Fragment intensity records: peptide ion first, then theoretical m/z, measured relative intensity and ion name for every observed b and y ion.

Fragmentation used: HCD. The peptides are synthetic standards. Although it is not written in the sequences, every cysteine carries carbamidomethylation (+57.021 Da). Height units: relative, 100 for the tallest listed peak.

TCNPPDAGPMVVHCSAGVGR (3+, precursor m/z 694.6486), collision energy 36
1512.705:7.0 (y15)
1397.678:8.0 (y14)
1326.641:9.0 (y13)
1269.619:26.0 (y12)
1041.526:32.0 (y10)
942.457:80.0 (y9)
853.909:100.0 (y17(2+))
843.389:93.0 (y8)
805.382:74.0 (y16(2+))
756.856:34.0 (y15(2+))
706.330:69.0 (y7)
699.342:32.0 (y14(2+))
663.824:20.0 (y13(2+))
635.313:26.0 (y12(2+))
586.787:6.0 (y11(2+))
546.299:26.0 (y6)
459.267:8.0 (y5)
422.198:23.0 (y8(2+))
376.129:19.0 (b3)
262.086:79.0 (b2)
175.119:36.0 (y1)

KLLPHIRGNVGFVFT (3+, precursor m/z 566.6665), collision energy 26
789.967:28.0 (b14(2+))
716.433:100.0 (b13(2+))
666.899:52.0 (b12(2+))
593.364:10.0 (b11(2+))
564.854:2.0 (b10(2+))
355.270:3.0 (b3)
267.134:25.0 (y2)
120.066:18.0 (y1)

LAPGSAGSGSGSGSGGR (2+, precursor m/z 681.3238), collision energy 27
1177.519:2.0 (y15)
936.413:2.0 (y12)
865.376:3.0 (y11)
808.354:1.0 (y10)
721.322:2.0 (y9)
624.782:3.0 (y16(2+))
589.263:100.0 (y15(2+))
185.128:1.0 (b2)

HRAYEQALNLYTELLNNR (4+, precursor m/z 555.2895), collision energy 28
1196.617:3.0 (b10)
1083.533:5.0 (b9)
1022.527:3.0 (y8)
969.490:4.0 (b8)
859.463:42.0 (y7)
856.406:4.0 (b7)
851.931:4.0 (b14(2+))
795.389:17.0 (b13(2+))
785.369:2.0 (b6)
758.416:25.0 (y6)
730.868:8.0 (b12(2+))
680.344:15.0 (b11(2+))
657.310:3.0 (b5)
629.373:36.0 (y5)
598.812:76.0 (b10(2+))
542.270:100.0 (b9(2+))
528.268:6.0 (b4)
516.289:52.0 (y4)
487.581:10.0 (b12(3+))
485.249:16.0 (b8(2+))
430.235:3.0 (y7(2+))
428.707:16.0 (b7(2+))
403.205:32.0 (y3)
399.544:2.0 (b10(3+))
393.188:7.0 (b6(2+))
329.159:2.0 (b5(2+))
315.190:3.0 (y5(2+))
289.162:3.0 (y2)
258.648:2.0 (y4(2+))
175.119:3.0 (y1)

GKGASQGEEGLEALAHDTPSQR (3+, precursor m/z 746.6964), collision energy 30
1398.686:15.4 (b15)
1224.597:15.4 (y11)
1214.565:23.1 (b13)
1143.528:7.7 (b12)
1095.554:15.4 (y10)
1026.983:100.0 (y20(2+))
1024.517:23.1 (y9)
1014.485:7.7 (b11)
998.472:23.1 (y19(2+))
962.953:69.2 (y18(2+))
919.437:15.4 (y17(2+))
911.433:76.9 (y8)
901.401:7.7 (b10)
855.408:92.3 (y16(2+))
840.396:84.6 (y7)
826.897:23.1 (y15(2+))
825.890:15.4 (b17(2+))
768.376:15.4 (b16(2+))
762.376:23.1 (y14(2+))
715.337:15.4 (b8)
703.337:76.9 (y6)
697.855:23.1 (y13(2+))
612.802:15.4 (y11(2+))
607.786:15.4 (b13(2+))
588.310:76.9 (y5)
548.281:23.1 (y10(2+))
529.273:15.4 (b6)
512.762:15.4 (y9(2+))
487.262:38.5 (y4)
456.220:38.5 (y8(2+))
420.702:69.2 (y7(2+))
401.214:15.4 (b5)
314.182:23.1 (b4)
186.124:61.5 (b2)
175.119:15.4 (y1)

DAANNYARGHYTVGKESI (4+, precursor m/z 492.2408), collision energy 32
896.472:8.8 (y8)
854.924:2.9 (y15(2+))
797.902:20.6 (y14(2+))
740.881:17.7 (y13(2+))
733.409:26.5 (y7)
659.349:20.6 (y12(2+))
632.361:29.4 (y6)
623.831:2.9 (y11(2+))
617.643:5.9 (y17(3+))
593.964:76.5 (y16(3+))
570.285:44.1 (y15(3+))
535.742:2.9 (b10(2+))
533.293:44.1 (y5)
532.271:11.8 (y14(3+))
494.256:2.9 (y13(3+))
476.271:8.8 (y4)
448.740:2.9 (y8(2+))
364.189:5.9 (y10(3+))
348.177:2.9 (y3)
258.108:8.8 (b3)
219.134:35.3 (y2)
187.071:100.0 (b2)
132.102:26.5 (y1)
110.071:8.8 (imm(H))

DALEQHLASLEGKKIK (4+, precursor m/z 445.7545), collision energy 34
973.604:13.6 (y9)
902.567:9.1 (y8)
740.928:13.6 (y13(2+))
702.451:27.3 (y6)
676.406:9.1 (y12(2+))
612.377:31.8 (y11(2+))
573.408:36.4 (y5)
543.848:18.2 (y10(2+))
531.982:36.4 (y14(3+))
494.288:18.2 (y13(3+))
487.306:27.3 (y9(2+))
451.787:18.2 (y8(2+))
408.587:13.6 (y11(3+))
408.271:9.1 (y7(2+))
388.292:22.7 (y3)
351.729:4.5 (y6(2+))
300.155:9.1 (b3)
287.208:40.9 (y5(2+))
260.197:27.3 (y2)
187.071:81.8 (b2)
147.113:100.0 (y1)

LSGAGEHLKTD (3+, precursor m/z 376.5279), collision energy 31
927.453:12.9 (y9)
870.432:19.4 (y8)
799.394:53.8 (y7)
742.373:6.5 (y6)
652.305:33.3 (b7)
613.330:66.7 (y5)
507.746:47.3 (y10(2+))
476.271:40.9 (y4)
464.230:61.3 (y9(2+))
435.719:52.7 (y8(2+))
400.201:50.5 (y7(2+))
371.690:7.5 (y6(2+))
363.187:74.2 (y3)
307.169:34.4 (y5(2+))
235.092:100.0 (y2)
201.123:20.4 (b2)
134.045:29.0 (y1)

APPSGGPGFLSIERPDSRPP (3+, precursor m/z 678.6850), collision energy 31
933.479:100.0 (y18(2+))
884.952:17.0 (y17(2+))
841.436:11.0 (y16(2+))
824.437:4.0 (y7)
812.926:6.0 (y15(2+))
784.415:8.0 (y14(2+))
735.889:1.0 (y13(2+))
707.378:1.0 (y12(2+))
633.844:3.0 (y11(2+))
577.302:2.0 (y10(2+))
467.225:2.0 (b6)
412.722:8.0 (y7(2+))
410.203:1.0 (b5)
369.224:7.0 (y3)
353.182:1.0 (b4)
266.150:1.0 (b3)
169.097:21.0 (b2)

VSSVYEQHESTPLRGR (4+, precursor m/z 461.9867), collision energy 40
1052.560:4.0 (y9)
915.501:10.0 (y8)
829.916:3.0 (y14(2+))
786.458:20.0 (y7)
736.866:100.0 (y12(2+))
729.349:3.0 (b13(2+))
699.426:4.0 (y6)
655.334:67.0 (y11(2+))
598.378:19.0 (y5)
590.813:53.0 (y10(2+))
530.241:10.0 (b9(2+))
526.783:84.0 (y9(2+))
524.602:2.0 (y13(3+))
501.326:2.0 (y4)
491.580:15.0 (y12(3+))
458.254:46.0 (y8(2+))
393.733:39.0 (y7(2+))
351.525:17.0 (y9(3+))
350.217:9.0 (y6(2+))
299.693:10.0 (y5(2+))
274.140:7.0 (b3)
232.140:21.0 (y2)
187.108:38.0 (b2)
175.119:20.0 (y1)

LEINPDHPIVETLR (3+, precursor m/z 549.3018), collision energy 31
1176.637:10.0 (y10)
1079.584:3.0 (y9)
964.557:11.0 (y8)
827.499:68.0 (y7)
766.907:20.0 (y13(2+))
730.446:7.0 (y6)
702.386:51.0 (y12(2+))
645.844:50.0 (y11(2+))
629.327:1.0 (b11(2+))
617.362:13.0 (y5)
588.822:100.0 (y10(2+))
540.296:8.0 (y9(2+))
518.293:7.0 (y4)
482.782:30.0 (y8(2+))
470.261:2.0 (b4)
414.253:11.0 (y7(2+))
389.251:6.0 (y3)
356.218:5.0 (b3)
288.203:2.0 (y2)
243.134:81.0 (b2)
175.119:14.0 (y1)

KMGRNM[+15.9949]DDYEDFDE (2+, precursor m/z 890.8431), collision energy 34
1371.530:9.6 (b11)
1256.503:8.2 (b10)
1127.461:8.2 (b9)
964.398:34.2 (b8)
849.371:24.7 (b7)
817.317:27.4 (b13(2+))
759.803:15.1 (b12(2+))
734.344:8.2 (b6)
686.269:100.0 (b11(2+))
628.755:39.7 (b10(2+))
587.308:9.6 (b5)
564.234:28.8 (b9(2+))
525.183:5.5 (y4)
482.702:56.2 (b8(2+))
473.265:16.4 (b4)
425.189:8.2 (b7(2+))
410.156:20.6 (y3)
263.087:100.0 (y2)
260.143:15.1 (b2)
148.060:50.7 (y1)